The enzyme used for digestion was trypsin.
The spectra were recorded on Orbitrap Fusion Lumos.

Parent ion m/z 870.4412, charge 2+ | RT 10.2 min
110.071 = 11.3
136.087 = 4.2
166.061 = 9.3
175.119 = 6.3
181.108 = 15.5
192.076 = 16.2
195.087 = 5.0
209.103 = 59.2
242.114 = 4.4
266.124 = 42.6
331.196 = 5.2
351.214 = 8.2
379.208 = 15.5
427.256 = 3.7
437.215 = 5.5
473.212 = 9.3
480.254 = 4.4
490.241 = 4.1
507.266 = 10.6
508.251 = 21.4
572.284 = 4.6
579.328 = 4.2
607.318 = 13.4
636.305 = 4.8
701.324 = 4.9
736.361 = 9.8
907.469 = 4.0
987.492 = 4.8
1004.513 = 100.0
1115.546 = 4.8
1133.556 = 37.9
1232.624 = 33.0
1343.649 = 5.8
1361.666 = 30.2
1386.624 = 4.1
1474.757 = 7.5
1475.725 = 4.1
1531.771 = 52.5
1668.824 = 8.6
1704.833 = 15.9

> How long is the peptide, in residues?
16 residues in total.

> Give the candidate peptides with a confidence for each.
AHGLEVEPSALEQGFR (near certain)

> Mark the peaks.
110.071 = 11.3 immonium H
136.087 = 4.2 ?
166.061 = 9.3 ?
175.119 = 6.3 y1
181.108 = 15.5 a2
192.076 = 16.2 ?
195.087 = 5.0 internal HG
209.103 = 59.2 b2
242.114 = 4.4 ?
266.124 = 42.6 b3
331.196 = 5.2 ?
351.214 = 8.2 a4
379.208 = 15.5 b4
427.256 = 3.7 ?
437.215 = 5.5 internal HGLE
473.212 = 9.3 ?
480.254 = 4.4 a5
490.241 = 4.1 b5-H2O
507.266 = 10.6 y4
508.251 = 21.4 b5
572.284 = 4.6 ?
579.328 = 4.2 a6
607.318 = 13.4 b6
636.305 = 4.8 y5
701.324 = 4.9 ?
736.361 = 9.8 b7
907.469 = 4.0 y8
987.492 = 4.8 y9-NH3
1004.513 = 100.0 y9
1115.546 = 4.8 y10-H2O
1133.556 = 37.9 y10
1232.624 = 33.0 y11
1343.649 = 5.8 b13-H2O
1361.666 = 30.2 b13
1386.624 = 4.1 ?
1474.757 = 7.5 y13
1475.725 = 4.1 ?
1531.771 = 52.5 y14
1668.824 = 8.6 y15
1704.833 = 15.9 ?

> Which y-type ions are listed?
y1, y4, y5, y8, y9, y10, y11, y13, y14 and y15.